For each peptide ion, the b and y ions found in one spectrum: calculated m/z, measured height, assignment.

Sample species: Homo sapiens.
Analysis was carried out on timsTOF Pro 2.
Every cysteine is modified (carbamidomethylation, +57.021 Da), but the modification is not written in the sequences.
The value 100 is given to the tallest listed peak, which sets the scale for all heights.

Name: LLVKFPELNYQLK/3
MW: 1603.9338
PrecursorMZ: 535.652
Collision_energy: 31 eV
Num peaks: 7
551.32 22 y4
576.31 100 y9(2+)
778.45 53 y6
827.50 87 b7
907.49 47 y7
1004.54 53 y8
1151.61 100 y9

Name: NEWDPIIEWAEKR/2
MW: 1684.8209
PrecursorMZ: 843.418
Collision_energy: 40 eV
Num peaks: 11
244.09 100 b2
303.21 55 y2
430.17 90 b3
545.20 49 b4
689.37 76 y5
818.42 74 y6
931.50 60 y7
1044.58 12 y8
1141.64 98 y9
1256.66 14 y10
1442.74 70 y11

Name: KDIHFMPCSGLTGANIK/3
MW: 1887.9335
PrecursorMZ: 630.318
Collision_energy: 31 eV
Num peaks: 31
321.17 38 b5(2+)
357.21 19 b3
358.72 24 y7(2+)
374.24 27 y3
386.69 36 b6(2+)
435.22 41 b7(2+)
445.28 26 y4
494.27 61 b4
502.30 69 y5
510.76 25 y10(2+)
515.24 61 b8(2+)
558.75 27 b9(2+)
559.29 100 y11(2+)
587.26 21 b10(2+)
603.35 55 y6
624.81 23 y12(2+)
641.34 57 b5
643.80 7 b11(2+)
694.33 6 b12(2+)
716.43 32 y7
722.84 33 b13(2+)
758.36 22 b14(2+)
772.38 40 b6
773.45 77 y8
860.48 52 y9
1020.51 22 y10
1029.46 28 b8
1117.57 47 y11
1173.52 19 b10
1248.61 12 y12
1286.60 6 b11

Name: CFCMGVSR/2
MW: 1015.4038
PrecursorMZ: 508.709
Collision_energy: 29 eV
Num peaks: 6
308.11 21 b2
418.24 53 y4
468.14 41 b3
549.28 86 y5
709.31 100 y6
856.38 42 y7

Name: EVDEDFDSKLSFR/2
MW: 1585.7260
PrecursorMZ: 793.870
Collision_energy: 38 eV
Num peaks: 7
409.22 82 y3
588.21 33 b5
737.43 29 y6
999.53 17 y8
1114.55 100 y9
1243.60 36 y10
1358.62 36 y11

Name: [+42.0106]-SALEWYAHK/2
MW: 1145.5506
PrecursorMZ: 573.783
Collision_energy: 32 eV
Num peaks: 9
284.17 13 y2
314.17 10 b3
355.21 29 y3
443.21 60 b4
518.27 26 y4
704.35 100 y5
833.39 21 y6
946.48 71 y7
1017.52 42 y8

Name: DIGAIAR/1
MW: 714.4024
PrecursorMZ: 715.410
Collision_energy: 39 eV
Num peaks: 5
357.18 45 b4
359.24 95 y3
470.26 100 b5
541.30 64 b6
600.38 20 y6

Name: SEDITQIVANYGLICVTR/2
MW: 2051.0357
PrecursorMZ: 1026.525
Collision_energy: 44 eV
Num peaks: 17
332.11 16 b3
375.24 15 y3
535.27 100 y4
546.24 78 b5
648.35 31 y5
674.30 79 b6
787.38 48 b7
818.46 19 y7
957.49 37 b9
981.52 33 y8
1071.53 57 b10
1095.56 16 y9
1166.60 88 y10
1234.59 30 b11
1265.67 18 y11
1291.62 18 b12
1404.70 15 b13

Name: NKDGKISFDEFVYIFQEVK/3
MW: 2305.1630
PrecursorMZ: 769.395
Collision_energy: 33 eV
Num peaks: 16
463.75 94 y7(2+)
503.25 71 b9(2+)
503.28 32 y4
543.29 38 b5
567.77 74 b10(2+)
641.31 78 b11(2+)
650.35 100 y5
651.34 56 y10(2+)
690.84 87 b12(2+)
763.43 18 y6
926.50 34 y7
1025.57 32 y8
1032.52 19 y17(2+)
1172.64 16 y9
1281.61 93 b11
1301.68 15 y10

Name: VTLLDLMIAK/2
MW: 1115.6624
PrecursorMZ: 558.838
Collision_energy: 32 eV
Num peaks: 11
201.12 63 b2
314.21 68 b3
331.23 37 y3
427.29 100 b4
462.27 93 y4
542.32 48 b5
575.36 58 y5
690.39 54 y6
803.47 51 y7
916.55 18 y8
1017.60 49 y9

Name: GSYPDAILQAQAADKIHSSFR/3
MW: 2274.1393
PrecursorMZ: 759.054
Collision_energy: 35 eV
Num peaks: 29
308.12 14 b3
322.19 16 y2
405.18 63 b4
409.22 55 y3
437.75 39 y7(2+)
495.26 12 y8(2+)
496.25 41 y4
530.78 16 y9(2+)
566.30 14 y10(2+)
591.24 27 b6
630.33 27 y11(2+)
633.31 17 y5
665.85 36 y12(2+)
704.33 22 b7
729.88 28 y13(2+)
746.39 22 y6
786.42 24 y14(2+)
817.41 16 b8
842.96 23 y15(2+)
874.49 31 y7
878.48 6 y16(2+)
935.99 32 y17(2+)
984.52 100 y18(2+)
989.52 13 y8
1060.55 15 y9
1066.05 14 y19(2+)
1131.59 13 y10
1259.65 12 y11
1330.69 21 y12